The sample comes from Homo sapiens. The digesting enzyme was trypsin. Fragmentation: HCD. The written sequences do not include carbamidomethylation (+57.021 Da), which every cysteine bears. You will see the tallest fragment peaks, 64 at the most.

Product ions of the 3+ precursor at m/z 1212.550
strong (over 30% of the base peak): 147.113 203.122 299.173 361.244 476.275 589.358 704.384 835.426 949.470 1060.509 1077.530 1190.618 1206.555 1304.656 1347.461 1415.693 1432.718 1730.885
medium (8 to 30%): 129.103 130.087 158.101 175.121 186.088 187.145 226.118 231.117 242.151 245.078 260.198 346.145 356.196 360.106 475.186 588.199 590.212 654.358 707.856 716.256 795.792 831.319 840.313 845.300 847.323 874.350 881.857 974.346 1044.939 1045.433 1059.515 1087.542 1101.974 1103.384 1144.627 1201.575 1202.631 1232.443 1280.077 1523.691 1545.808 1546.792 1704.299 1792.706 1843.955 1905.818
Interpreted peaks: y1-H2O at 129.103; y1-NH3 at 130.087; y1 at 147.113; int(GQ) at 186.088; a2 at 203.122; b2 at 231.117; int(QI) at 242.151; int(DE) at 245.078; y2 at 260.198; int(LGQ) at 299.173; b3 at 346.145; int(IQN) at 356.196; int(DED) at 360.106; y3 at 361.244; b4 at 475.186; y4 at 476.275; y5 at 589.358; b5 at 590.212; y6 at 704.384; y12-H2O²⁺ at 707.856; b14-H2O²⁺ at 831.319; y7 at 835.426; b14²⁺ at 840.313; b7 at 847.323; y8 at 949.470; y9-H2O at 1059.515; y9-NH3 at 1060.509; y9 at 1077.530; y10 at 1190.618; p-H2O³⁺ at 1206.555; b22²⁺ at 1280.077; y11 at 1304.656; y12-NH3 at 1415.693; y12 at 1432.718; y13 at 1545.808; y15 at 1730.885; b15 at 1792.706; y16 at 1843.955; b16 at 1905.818
Possible peptides:
1. MVDEDQEEEEDKDSILGQIQNLQNMDLDTIK (strong, 90%)
Modified residues: none | Formula: C149H243N39O62S2 | Calculated mass: 3634.6502 Da | Protein: Complexin-4 (CPLX4, Q7Z7G2) | Position in protein: 109-139 | Species: Homo sapiens | Precursor neutral mass: 3634.628 Da | Order not shown by the fragments: M1-V2, Q6-E7, E8-S14, G17-Q18